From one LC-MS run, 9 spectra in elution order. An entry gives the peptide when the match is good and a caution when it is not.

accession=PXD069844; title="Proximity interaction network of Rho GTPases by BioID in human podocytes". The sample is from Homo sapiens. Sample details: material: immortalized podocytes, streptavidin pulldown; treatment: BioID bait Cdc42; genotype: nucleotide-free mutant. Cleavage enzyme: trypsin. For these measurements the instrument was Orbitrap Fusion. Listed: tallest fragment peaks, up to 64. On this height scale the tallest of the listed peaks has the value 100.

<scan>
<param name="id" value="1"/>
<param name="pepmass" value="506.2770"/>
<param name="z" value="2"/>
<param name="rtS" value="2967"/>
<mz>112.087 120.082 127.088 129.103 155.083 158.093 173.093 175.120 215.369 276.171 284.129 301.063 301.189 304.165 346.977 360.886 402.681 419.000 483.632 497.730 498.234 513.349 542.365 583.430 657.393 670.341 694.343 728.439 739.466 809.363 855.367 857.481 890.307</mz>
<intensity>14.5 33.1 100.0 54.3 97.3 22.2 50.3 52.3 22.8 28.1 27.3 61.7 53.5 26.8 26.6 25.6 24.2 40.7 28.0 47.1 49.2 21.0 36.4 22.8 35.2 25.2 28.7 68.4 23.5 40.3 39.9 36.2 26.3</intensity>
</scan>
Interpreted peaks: 301.189 y3 +GPK | 542.365 y5 +IK | 657.393 y6 +D | 728.439 y7 +A | 857.481 y8 +E | 155.083 b2 +GP | 284.129 b3 +E | 129.103 y1-H2O | 694.343 b7-NH3 | 127.088 a2
Peptide call: GPEADIKGPK (very high)
Bond coverage: 5 of 9
Taxon: Homo sapiens
Observed mass: 1010.539 Da
Residues the ladder does not order: G1-P2, I6-K7, G8-K10

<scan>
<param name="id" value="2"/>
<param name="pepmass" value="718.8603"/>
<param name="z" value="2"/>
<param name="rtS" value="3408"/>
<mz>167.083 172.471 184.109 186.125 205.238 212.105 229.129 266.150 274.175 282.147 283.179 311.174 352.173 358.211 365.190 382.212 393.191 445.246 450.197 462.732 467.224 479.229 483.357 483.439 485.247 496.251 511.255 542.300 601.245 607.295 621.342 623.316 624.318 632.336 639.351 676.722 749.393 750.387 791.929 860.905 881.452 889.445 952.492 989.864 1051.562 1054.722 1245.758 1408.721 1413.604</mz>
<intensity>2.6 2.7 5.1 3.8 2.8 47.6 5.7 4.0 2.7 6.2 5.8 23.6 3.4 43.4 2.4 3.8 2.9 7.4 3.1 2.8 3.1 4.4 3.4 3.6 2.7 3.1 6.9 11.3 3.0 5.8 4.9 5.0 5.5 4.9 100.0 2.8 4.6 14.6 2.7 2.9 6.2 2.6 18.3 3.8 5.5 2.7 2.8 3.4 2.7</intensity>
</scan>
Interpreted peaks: 358.211 y4 | 445.246 y5 +S | 542.300 y6 +P | 639.351 y7 +P | 881.452 y9 +NQ | 952.492 y10 +A | 1051.562 y11 +V | 186.125 y2-H2O | 621.342 y7-H2O | 311.174 y7-H2O²⁺ | 749.393 y8-H2O | 750.387 y8-NH3 | 623.316 y13-NH3²⁺ | 467.224 b5-H2O | 184.109 int. PN-CO | 212.105 int. PN | 282.147 int. PPS | 382.212 int. PNVA | 624.318 int. PNVANQ
Peptide call: SSPNVANQPPSPGGK (very high)
Bond coverage: 7 of 14
Taxon: Homo sapiens
Observed mass: 1435.706 Da
Residues the ladder does not order: S1-N4, N7-Q8, P12-K15

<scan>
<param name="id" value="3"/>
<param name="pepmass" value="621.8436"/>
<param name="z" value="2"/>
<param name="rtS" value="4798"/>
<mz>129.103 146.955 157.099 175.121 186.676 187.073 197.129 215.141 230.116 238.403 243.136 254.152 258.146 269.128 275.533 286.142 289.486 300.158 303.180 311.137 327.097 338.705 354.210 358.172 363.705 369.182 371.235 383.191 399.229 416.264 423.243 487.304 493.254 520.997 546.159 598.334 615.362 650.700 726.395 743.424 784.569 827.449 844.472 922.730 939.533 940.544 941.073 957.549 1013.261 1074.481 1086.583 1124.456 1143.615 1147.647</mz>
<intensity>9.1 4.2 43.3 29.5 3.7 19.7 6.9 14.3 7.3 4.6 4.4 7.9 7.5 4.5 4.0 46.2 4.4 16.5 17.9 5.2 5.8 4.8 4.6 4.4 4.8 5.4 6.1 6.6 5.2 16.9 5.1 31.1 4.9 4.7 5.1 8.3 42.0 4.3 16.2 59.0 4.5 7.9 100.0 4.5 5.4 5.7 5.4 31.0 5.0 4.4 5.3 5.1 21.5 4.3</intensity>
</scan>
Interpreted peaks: 175.121 y1 +R | 303.180 y2 +Q | 416.264 y3 +L | 487.304 y4 +A | 615.362 y5 +Q | 743.424 y6 +Q | 844.472 y7 +T | 957.549 y8 +L | 1143.615 y10 +GE | 157.099 b2 +VG | 286.142 b3 +E | 399.229 b4 +L | 598.334 y5-NH3 | 726.395 y6-NH3 | 363.705 y6-NH3²⁺ | 827.449 y7-NH3 | 129.103 a2 | 258.146 a3 | 371.235 a4 | 187.073 int. GE | 197.129 int. LT-H2O | 215.141 int. LT | 230.116 int. TQ | 243.136 int. EL | 300.158 int. GEL
Peptide call: VGELTQQALQR (very high)
Bond coverage: 10 of 10
Taxon: Homo sapiens
Observed mass: 1241.673 Da
Residues the ladder does not order: none

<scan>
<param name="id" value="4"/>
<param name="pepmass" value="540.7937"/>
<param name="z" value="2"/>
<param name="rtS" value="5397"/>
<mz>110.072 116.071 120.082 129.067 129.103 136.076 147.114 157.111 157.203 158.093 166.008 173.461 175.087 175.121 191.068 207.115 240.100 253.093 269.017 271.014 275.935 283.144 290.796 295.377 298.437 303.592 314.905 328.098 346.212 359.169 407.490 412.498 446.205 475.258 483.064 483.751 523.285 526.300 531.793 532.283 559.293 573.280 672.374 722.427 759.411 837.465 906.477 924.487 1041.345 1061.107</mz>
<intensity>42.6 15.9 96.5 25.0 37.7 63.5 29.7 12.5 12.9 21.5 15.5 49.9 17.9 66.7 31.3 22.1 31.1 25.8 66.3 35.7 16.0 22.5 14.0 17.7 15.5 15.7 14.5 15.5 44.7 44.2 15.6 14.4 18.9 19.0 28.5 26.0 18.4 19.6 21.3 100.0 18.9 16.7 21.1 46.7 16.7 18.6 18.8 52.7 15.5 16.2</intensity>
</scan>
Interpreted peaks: 175.121 y1 +R | 722.427 y6 | 924.487 y8 +SD | 359.169 b3 +RSD | 446.205 b4 +S | 559.293 b5 +L | 672.374 b6 +L | 759.411 b7 +S | 906.477 b8 +F | 157.111 y1-H2O | 158.093 y1-NH3 | 531.793 p-H2O²⁺ | 532.283 p-NH3²⁺ | 120.082 imm F
Peptide call: RSDSLLSFR (very high)
Bond coverage: 7 of 8
Taxon: Homo sapiens
Observed mass: 1079.573 Da
Residues the ladder does not order: S2-D3

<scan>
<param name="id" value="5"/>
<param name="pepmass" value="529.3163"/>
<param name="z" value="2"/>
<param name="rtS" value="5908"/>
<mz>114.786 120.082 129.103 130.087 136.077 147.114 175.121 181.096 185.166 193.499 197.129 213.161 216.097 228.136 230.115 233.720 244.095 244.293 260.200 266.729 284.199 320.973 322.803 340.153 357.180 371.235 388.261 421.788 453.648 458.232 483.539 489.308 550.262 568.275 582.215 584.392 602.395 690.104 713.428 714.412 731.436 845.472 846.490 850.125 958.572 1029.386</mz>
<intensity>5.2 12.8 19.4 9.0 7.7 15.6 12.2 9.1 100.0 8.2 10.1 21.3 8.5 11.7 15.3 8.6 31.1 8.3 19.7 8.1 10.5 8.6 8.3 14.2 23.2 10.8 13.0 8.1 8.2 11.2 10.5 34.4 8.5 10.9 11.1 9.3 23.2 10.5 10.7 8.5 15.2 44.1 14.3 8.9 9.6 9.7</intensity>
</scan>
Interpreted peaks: 147.114 y1 +K | 260.200 y2 +L | 388.261 y3 +Q | 489.308 y4 +T | 602.395 y5 +L | 731.436 y6 +E | 845.472 y7 +N | 958.572 y8 +L | 213.161 b2 +VL | 129.103 y1-H2O | 130.087 y1-NH3 | 371.235 y3-NH3 | 584.392 y5-H2O | 713.428 y6-H2O | 714.412 y6-NH3 | 185.166 a2 | 228.136 int. LN | 230.115 int. TQ | 244.095 int. NE | 357.180 int. LNE | 458.232 int. NELT
Peptide call: VLNELTQLK (very high)
Bond coverage: 8 of 8
Taxon: Homo sapiens
Observed mass: 1056.618 Da
Residues the ladder does not order: none

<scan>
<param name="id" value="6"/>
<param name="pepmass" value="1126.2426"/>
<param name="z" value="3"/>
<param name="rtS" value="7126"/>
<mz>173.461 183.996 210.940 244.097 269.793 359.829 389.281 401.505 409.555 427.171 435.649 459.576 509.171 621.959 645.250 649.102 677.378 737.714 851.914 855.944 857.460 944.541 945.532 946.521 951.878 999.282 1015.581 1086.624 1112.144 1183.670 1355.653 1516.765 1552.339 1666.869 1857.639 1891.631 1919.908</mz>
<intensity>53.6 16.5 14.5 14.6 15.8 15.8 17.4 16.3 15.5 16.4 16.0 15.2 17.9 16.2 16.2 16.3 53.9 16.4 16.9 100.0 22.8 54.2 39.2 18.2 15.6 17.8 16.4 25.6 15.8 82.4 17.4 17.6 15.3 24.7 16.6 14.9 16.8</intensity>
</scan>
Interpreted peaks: 677.378 y7 | 944.541 y10 +PAV | 1015.581 y11 +A | 1086.624 y12 +A | 1183.670 y13 +P | 1516.765 y16 +AC(cm)T | 855.944 y18²⁺ +PP | 1666.869 b18 | 427.171 int. PPAC(cm)
Peptide call: GAPSPGVLGPHASEPQLAPPAC(cm)TPAAPAVPGPPGPR (low)
Observed mass: 3375.706 Da

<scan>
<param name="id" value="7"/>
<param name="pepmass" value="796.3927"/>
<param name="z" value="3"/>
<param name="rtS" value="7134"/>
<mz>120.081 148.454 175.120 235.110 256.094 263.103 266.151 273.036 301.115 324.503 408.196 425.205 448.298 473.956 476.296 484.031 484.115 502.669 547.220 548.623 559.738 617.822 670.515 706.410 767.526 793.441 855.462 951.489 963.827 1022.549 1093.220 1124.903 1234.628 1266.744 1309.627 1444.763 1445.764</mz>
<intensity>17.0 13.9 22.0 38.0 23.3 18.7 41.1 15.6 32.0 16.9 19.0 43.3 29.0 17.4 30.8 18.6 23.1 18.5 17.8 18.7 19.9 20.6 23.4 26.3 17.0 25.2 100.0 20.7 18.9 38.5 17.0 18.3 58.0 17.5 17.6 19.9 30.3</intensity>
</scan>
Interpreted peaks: 175.120 y1 +R | 706.410 y6 | 793.441 y7 +S | 1022.549 y10 +ASA | 1234.628 y12 +PD | 617.822 y12²⁺ | 1444.763 y14 +PL | 855.462 y17²⁺ +PPA | 263.103 b2 +DF | 235.110 a2 | 266.151 int. APP | 120.081 imm F | 1445.764 y14 iso1
Peptide call: DFTNEAPPAPLPDASASPLSPHR (high)
Bond coverage: 8 of 22
Taxon: Homo sapiens
Observed mass: 2386.156 Da
Residues the ladder does not order: D1-F2, T3-A6, P7-A9, P10-L11, P12-D13, A14-A16, P18-H22

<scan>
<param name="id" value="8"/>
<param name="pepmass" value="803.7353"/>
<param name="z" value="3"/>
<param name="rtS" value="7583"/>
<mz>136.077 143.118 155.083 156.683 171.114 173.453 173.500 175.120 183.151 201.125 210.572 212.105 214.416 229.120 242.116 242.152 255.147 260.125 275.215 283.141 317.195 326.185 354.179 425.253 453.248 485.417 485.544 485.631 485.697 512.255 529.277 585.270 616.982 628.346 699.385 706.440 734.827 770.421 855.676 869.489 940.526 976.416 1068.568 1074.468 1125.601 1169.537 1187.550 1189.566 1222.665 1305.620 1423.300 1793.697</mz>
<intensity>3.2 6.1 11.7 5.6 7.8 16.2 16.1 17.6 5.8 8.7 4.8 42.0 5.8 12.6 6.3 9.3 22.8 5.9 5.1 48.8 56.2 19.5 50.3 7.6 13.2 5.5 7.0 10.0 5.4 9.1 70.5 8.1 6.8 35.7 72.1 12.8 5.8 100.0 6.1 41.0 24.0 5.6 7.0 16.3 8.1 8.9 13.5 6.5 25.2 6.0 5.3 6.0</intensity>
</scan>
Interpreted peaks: 175.120 y1 +R | 317.195 y3 +AA | 529.277 y5 +PD | 628.346 y6 +V | 699.385 y7 +A | 770.421 y8 +A | 869.489 y9 +V | 940.526 y10 +A | 1125.601 y13 +GGA | 1222.665 y14 +P | 229.120 b2 +VE | 1074.468 b11 | 1187.550 b12 +L | 512.255 y5-NH3 | 1169.537 b12-H2O | 201.125 a2 | 143.118 int. LG-CO | 155.083 int. PG | 171.114 int. LG | 212.105 int. PGG | 242.116 int. STA-H2O | 242.152 int. AAV | 260.125 int. STA | 283.141 int. PGGA | 354.179 int. PGGAA | 453.248 int. PGGAAV
Peptide call: VESTADDLGDALPGGAAVAAVPDAAR (very high)
Bond coverage: 12 of 25
Taxon: Homo sapiens
Observed mass: 2408.184 Da
Residues the ladder does not order: V1-E2, S3-A11, G14-A16, P22-D23

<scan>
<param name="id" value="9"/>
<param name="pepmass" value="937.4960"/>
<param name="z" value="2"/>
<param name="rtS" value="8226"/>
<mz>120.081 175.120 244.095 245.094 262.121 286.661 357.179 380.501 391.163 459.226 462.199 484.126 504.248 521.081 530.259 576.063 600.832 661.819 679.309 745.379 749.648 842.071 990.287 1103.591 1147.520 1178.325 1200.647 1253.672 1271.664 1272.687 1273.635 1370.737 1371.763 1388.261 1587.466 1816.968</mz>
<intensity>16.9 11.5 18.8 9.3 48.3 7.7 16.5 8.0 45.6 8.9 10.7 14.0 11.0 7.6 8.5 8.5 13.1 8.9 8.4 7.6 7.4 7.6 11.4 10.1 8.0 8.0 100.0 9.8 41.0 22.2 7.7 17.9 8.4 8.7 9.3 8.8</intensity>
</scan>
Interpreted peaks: 175.120 y1 +R | 1103.591 y10 | 1200.647 y11 +P | 600.832 y11²⁺ | 1370.737 y13 +VA | 262.121 b2 +FN | 391.163 b3 +E | 504.248 b4 +I | 1253.672 y12-H2O | 245.094 b2-NH3 | 244.095 int. NE | 357.179 int. NEI | 120.081 imm F
Peptide call: FNEIVAPGSVQC(cm)LAVLR (high)
Bond coverage: 6 of 16
Taxon: Homo sapiens
Observed mass: 1872.977 Da
Residues the ladder does not order: F1-N2, V5-A6, G8-L16